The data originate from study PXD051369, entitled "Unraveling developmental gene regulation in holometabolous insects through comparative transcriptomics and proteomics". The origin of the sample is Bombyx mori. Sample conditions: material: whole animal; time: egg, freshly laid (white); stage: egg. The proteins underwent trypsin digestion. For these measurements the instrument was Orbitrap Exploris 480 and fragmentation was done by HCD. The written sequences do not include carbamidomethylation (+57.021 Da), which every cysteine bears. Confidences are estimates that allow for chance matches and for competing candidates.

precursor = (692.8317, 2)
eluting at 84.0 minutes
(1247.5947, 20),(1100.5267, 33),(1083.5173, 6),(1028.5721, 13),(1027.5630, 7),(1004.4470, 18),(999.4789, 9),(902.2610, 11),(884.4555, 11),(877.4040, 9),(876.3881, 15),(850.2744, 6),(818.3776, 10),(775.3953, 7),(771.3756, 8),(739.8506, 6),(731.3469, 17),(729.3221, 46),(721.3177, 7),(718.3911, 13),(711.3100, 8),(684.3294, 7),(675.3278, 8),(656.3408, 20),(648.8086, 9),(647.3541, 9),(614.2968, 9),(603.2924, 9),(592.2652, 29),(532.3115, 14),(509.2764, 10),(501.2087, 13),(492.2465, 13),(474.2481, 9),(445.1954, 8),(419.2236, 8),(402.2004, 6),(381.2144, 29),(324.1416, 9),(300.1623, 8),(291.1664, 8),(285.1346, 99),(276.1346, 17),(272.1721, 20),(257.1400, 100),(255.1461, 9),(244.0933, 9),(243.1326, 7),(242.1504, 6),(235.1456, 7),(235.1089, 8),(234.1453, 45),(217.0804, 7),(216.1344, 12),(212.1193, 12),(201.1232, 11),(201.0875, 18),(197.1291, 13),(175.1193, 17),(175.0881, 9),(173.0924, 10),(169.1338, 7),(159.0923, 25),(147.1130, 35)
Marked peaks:
147.1130 → y1
216.1344 → y2-H2O
217.0804 → int(TD)
234.1453 → y2
235.1089 → int(FS)
257.1400 → a2
276.1346 → int(FQ)
285.1346 → b2
381.2144 → y3
445.1954 → int(TDLD)
492.2465 → y4-NH3
501.2087 → b4
509.2764 → y4
614.2968 → b5
656.3408 → y5
711.3100 → b6-H2O
729.3221 → b6
771.3756 → y6
876.3881 → b7
884.4555 → y7
999.4789 → y8
1004.4470 → b8
1100.5267 → y9
1247.5947 → y10
Assignment: HFTDLDFQFSK, probability 99%
PTMs: none
Elemental formula: C65H89N15O19
Monoisotopic mass: 1383.6459 Da
Bonds covered: 10 of 10
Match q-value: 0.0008
Measured neutral mass: 1383.649 Da
Cleavage: one end was not made by the enzyme
Order not fixed by the main ion series: none